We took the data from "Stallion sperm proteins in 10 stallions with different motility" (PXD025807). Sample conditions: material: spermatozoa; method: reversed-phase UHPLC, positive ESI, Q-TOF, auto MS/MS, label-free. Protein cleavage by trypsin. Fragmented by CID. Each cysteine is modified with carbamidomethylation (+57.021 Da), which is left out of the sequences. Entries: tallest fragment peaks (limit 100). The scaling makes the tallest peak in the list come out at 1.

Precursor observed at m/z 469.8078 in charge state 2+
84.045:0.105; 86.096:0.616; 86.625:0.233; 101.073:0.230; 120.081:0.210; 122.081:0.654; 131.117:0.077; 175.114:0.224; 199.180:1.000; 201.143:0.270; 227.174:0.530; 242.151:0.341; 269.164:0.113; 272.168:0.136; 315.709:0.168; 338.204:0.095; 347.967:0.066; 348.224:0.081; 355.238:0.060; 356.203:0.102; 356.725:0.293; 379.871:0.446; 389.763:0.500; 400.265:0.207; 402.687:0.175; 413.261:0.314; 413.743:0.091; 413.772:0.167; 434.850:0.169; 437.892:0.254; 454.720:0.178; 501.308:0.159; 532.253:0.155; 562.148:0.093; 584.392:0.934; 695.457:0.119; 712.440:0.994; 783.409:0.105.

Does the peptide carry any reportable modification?
No, nothing to report.

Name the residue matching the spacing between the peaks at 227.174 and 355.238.
The gap amounts to 128.064; the matching residue is glutamine (Q) at residue mass 128.059.

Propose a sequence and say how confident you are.
1) ILQLAKPR, probability 0.98

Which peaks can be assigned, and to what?
272.168: y2+; 400.265: y3+; 584.392: y5+; 712.440: y6+; 356.725: y6++; 413.261: y7++; 227.174: b2+; 355.238: b3+; 338.204: b3-NH3+; 199.180: a2+; 242.151: int. LQ; 84.045: immonium Q-NH3; 86.096: immonium L/I

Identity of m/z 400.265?
The peak at m/z 400.265 comes from y3+, that is, the last 3 residues (KPR), charge 1+.

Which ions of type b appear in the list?
b2 and b3.

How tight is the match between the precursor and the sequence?
The calculated value is m/z 469.8109, and the resulting error is -6.6 ppm.